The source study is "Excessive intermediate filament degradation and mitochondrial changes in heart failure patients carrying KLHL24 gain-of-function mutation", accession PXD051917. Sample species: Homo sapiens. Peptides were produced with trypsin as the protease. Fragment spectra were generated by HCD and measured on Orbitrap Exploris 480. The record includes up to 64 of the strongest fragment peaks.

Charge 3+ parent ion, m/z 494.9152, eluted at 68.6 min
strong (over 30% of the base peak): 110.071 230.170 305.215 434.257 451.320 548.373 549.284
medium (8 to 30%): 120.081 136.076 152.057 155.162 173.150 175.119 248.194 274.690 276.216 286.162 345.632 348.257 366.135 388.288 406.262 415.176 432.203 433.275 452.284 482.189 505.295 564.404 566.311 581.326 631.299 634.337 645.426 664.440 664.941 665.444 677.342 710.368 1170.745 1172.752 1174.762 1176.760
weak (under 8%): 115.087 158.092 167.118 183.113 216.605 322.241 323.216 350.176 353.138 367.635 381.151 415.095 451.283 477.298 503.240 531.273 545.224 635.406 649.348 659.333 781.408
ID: (+304.21)-FEEAAGAAPC(+57.02)R (prob. 0.90)
PTMs: a TMTpro tag on the N-terminus and carbamidomethylation on C10 | Molecular formula: C57[13C]7H100N16[15N]2O20S | Calculated mass: 1481.7258 Da | Error: -1.3 ppm | Protein match: Transducin beta-like protein 2 (TBL2, Q9Y4P3) | Location: 326-336 | Order not shown by the fragments: G6-A7, P9-C10
Interpreted peaks: 120.081 -> imm(F), 158.092 -> y1-NH3, 175.119 -> y1, 216.605 -> y3^2+, 305.215 -> whole tag, 415.176 -> y3-NH3, 432.203 -> y3, 452.284 -> b1, 503.240 -> y4, 581.326 -> b2, 631.299 -> y6, 710.368 -> b3, 781.408 -> b4